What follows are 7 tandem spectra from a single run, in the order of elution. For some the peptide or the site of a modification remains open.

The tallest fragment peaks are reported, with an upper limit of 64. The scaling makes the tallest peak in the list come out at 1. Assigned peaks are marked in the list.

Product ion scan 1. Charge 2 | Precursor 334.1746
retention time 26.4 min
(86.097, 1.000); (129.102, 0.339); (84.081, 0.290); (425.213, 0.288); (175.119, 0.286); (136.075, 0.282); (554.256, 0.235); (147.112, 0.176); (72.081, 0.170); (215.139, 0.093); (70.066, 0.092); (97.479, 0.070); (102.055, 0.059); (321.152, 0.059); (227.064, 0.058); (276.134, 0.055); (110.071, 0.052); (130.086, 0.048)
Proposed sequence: unknown
Measured neutral mass: 666.335 Da

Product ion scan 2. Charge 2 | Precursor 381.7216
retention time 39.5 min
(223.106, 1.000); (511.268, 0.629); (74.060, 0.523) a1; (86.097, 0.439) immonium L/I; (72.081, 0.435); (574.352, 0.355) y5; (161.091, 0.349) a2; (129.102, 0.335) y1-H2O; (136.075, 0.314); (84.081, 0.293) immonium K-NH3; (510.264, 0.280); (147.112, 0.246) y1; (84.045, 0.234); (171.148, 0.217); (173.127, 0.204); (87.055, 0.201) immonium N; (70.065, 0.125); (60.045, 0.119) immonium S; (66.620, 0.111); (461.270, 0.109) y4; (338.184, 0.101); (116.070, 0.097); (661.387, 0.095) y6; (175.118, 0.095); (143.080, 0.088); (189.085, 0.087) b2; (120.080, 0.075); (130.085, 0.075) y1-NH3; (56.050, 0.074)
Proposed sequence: TSLNSIK, 50% / TSLNSLK, 30%
Measured neutral mass: 761.429 Da

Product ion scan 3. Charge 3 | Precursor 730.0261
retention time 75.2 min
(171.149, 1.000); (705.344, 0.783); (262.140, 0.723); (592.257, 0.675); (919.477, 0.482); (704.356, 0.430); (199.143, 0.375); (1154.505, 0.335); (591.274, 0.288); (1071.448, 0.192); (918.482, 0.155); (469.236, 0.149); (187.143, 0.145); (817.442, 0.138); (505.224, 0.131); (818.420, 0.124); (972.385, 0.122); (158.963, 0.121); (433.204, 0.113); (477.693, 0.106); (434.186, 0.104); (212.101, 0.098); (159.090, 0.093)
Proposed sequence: no confident match
Measured neutral mass: 2187.056 Da

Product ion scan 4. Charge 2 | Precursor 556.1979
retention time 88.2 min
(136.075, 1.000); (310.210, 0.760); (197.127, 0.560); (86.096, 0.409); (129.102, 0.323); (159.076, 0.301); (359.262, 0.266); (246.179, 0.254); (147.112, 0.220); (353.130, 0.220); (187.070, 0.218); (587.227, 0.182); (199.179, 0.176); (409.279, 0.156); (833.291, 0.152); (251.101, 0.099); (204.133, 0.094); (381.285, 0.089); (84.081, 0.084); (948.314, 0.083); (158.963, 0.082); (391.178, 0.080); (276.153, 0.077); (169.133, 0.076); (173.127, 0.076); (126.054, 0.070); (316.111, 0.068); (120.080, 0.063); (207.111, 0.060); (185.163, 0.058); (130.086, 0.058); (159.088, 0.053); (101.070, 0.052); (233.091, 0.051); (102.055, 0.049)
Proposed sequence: unassigned
Measured neutral mass: 1110.381 Da

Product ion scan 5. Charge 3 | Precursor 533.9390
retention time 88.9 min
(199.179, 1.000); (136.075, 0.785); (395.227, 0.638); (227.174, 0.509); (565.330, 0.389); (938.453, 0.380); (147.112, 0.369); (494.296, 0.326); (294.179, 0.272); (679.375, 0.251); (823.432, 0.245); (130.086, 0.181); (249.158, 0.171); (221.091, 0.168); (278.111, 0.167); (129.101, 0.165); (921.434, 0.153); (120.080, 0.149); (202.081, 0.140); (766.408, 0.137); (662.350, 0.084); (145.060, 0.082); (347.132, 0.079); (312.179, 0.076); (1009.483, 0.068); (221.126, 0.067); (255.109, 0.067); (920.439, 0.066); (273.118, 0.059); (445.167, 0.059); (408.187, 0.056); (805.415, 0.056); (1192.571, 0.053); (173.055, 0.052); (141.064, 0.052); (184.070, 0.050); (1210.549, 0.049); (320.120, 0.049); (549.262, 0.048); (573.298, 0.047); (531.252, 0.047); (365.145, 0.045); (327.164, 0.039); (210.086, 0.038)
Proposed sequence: unassigned
Measured neutral mass: 1598.795 Da

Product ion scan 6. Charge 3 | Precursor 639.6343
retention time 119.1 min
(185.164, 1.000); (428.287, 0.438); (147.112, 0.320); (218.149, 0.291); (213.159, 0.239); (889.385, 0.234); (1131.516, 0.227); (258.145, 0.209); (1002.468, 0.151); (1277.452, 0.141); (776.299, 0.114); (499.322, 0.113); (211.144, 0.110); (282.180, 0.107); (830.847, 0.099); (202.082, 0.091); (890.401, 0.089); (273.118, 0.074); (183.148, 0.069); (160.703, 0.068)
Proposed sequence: no reliable match
Measured neutral mass: 1915.881 Da

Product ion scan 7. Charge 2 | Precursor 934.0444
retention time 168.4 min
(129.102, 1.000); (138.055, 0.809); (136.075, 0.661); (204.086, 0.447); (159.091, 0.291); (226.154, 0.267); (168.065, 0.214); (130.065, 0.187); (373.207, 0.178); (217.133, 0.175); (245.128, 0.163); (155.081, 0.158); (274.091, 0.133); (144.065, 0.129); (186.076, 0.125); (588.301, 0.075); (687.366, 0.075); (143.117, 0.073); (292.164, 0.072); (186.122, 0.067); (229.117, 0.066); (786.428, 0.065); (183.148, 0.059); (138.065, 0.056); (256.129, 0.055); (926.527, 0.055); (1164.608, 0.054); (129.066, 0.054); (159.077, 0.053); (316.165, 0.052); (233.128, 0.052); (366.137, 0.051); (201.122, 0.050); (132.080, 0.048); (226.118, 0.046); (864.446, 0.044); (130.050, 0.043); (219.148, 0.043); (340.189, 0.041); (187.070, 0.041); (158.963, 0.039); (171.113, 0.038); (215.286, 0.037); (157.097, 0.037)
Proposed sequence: no peptide assigned
Measured neutral mass: 1866.074 Da

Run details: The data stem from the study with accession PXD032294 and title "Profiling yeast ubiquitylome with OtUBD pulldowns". The sample is from Saccharomyces cerevisiae. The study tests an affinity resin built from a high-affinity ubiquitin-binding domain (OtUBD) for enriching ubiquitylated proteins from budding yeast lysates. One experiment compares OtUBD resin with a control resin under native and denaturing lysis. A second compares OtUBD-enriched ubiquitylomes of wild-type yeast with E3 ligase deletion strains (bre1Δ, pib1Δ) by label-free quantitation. The sample: material: whole cell lysate, affinity pulldown eluate; medium: YPD; time: mid-exponential phase. Cleaved with trypsin. The experiment used Q Exactive as its mass spectrometer.